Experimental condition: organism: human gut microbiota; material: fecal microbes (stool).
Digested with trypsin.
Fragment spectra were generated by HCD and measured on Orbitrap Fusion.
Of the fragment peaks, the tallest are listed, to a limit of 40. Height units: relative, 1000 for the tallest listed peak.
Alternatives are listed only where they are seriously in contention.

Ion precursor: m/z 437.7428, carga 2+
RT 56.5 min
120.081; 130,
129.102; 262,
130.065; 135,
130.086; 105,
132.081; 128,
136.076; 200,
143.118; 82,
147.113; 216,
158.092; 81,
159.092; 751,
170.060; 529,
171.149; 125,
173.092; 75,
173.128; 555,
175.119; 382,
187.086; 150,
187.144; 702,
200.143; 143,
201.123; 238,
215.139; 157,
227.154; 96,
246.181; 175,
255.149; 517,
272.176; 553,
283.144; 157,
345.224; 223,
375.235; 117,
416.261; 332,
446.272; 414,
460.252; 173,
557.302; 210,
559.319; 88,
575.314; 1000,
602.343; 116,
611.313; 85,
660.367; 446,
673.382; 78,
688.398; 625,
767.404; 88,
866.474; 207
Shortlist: {"WLEATVR": "very strong, 99%"}
Chemical formula: C40H63N11O11; Mass error: +0.2 ppm; Bond coverage: 5 of 6; Neutral mass: 873.471 Da; Residues whose order the peaks leave open: T5-V6
Annotated peaks: [(158.09, "y1-NH3"), (159.09, "imm. W"), (175.12, "y1"), (272.18, "a2"), (375.24, "y3"), (446.27, "y4"), (557.30, "y5-H2O"), (575.31, "y5"), (688.40, "y6")]